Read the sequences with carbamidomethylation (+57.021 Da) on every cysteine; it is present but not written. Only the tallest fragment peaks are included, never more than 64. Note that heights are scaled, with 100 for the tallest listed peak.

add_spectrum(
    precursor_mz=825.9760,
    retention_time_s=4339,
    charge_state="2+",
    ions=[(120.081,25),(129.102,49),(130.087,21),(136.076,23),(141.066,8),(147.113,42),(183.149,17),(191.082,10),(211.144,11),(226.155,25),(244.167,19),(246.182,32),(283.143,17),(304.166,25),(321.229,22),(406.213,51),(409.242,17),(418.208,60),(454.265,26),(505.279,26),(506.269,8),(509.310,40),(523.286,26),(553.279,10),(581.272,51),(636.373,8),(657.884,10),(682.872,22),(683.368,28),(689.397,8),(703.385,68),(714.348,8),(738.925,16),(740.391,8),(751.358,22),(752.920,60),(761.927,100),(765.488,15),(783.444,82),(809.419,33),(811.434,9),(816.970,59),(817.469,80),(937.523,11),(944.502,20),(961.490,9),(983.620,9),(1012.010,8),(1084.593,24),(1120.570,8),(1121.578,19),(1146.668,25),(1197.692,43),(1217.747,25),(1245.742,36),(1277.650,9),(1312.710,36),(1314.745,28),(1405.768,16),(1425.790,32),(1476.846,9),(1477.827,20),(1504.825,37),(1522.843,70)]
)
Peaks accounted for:
  120.08 F immonium
  129.10 y1-H2O+
  130.09 y1-NH3+
  136.08 Y immonium
  147.11 y1+
  183.15 int(PL-CO)
  211.14 int(PL)
  226.16 b2+
  246.18 y2+
  321.23 b3-H2O+
  406.21 y3+
  454.27 b4+
  505.28 y4+
  703.39 b11++
  752.92 b12++
  761.93 y12++
  816.97 precursor-H2O++
  817.47 precursor-NH3++
  937.52 y7+
  1084.59 y8+
  1146.67 b9+
  1197.69 y9+
  1217.75 a10+
  1245.74 b10+
  1312.71 y10+
  1405.77 b11+
  1425.79 y11+
  1476.85 a12+
  1504.83 b12+
  1522.84 y12+
Best hit: KPLDLFRLYVCVK 0.99
Modified residues: only the fixed ones
Calculated monoisotopic mass: 1649.9327 Da
Error: +2.9 ppm
Bond coverage: 10 of 12
Species: Homo sapiens
Precursor neutral mass: 1649.937 Da

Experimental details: This sample is of Homo sapiens origin. Sample details: strain: U2OS; treatment: untreated; time: 0 h; extract: His10-SUMO-2 conjugate purification (denaturing). Proteins were subjected to digestion with trypsin. Fragmented using HCD.